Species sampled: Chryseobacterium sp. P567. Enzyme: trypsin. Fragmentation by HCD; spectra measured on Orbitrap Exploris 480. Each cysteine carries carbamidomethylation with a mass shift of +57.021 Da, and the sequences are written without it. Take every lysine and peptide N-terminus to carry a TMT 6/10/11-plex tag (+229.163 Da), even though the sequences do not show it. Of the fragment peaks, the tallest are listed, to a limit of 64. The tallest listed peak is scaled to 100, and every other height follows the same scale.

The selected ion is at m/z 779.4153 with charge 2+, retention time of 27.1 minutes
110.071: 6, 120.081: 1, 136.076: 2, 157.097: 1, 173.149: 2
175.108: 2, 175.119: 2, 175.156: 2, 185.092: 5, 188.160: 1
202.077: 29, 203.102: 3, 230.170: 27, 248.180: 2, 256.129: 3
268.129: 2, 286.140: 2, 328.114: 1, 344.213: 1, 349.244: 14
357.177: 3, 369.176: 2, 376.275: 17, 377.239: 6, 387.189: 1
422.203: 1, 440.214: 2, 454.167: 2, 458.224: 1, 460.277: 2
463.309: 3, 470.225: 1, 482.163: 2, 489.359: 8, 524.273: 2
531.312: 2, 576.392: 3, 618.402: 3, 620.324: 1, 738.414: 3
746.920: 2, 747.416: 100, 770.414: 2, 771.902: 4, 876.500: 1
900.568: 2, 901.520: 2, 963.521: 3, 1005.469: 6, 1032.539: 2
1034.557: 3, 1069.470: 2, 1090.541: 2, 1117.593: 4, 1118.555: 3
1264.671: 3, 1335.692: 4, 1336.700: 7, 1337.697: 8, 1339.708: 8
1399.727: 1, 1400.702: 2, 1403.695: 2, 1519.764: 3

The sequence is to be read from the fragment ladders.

Taking the precursor at m/z 779.4153 with its charge of 2+, we get a neutral mass of 1556.816 Da.

In the y series, reading runs from the C-terminus and begins at water plus a proton (19.018):
y1 376.275: +357.257 = K(+229.16)
y2 489.359: +113.084 = L/I
y3 618.402: +129.043 = E
y? 963.521: +345.119 = a stretch of undetermined residues
y? 1034.557: +71.036 = A
From the final y ion to the full peptide (MH+): 523.27 = a gap that fits F + M(+15.99), or M + Y, after taking off the terminal +229.16 (order open)

b ions in order from the N-terminus, measured from a proton (1.007):
b1 377.239: +376.232 = F with the terminal +229.16
b2 524.273: +147.034 = M(+15.99)
b? 1069.470: +545.197 = a stretch of undetermined residues
Remainder from the last b ion to MH+ minus water: 470.34 = a gap that fits K(+229.16) + L/I (order open)

Putting the steps together: FM[+15.9949]A<345.119>ELK. This is not a full sequence. Each L may be isoleucine.

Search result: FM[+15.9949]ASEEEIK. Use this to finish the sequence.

SEE weighs 345.117, for the gap of 345.119.
Its calculated mass is 1556.816 Da, and the precursor gives 1556.816.

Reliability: 99%
Peak labels: {"precursor-CH4SO++": 747.416, "tag ion": 230.170, "y1": 376.275, "a1": 349.244, "y2": 489.359, "b7-CH4SO": 1005.469, "b1": 377.239, "y8-CH4SO": 1117.593, "y6": 963.521, "y7": 1034.557, "b8-CH4SO": 1118.555, "y3": 618.402, "b2-CH4SO": 460.277, "precursor-H2O++": 770.414, "b3-CH4SO": 531.312, "b7": 1069.470, "b2": 524.273, "immonium F": 120.081}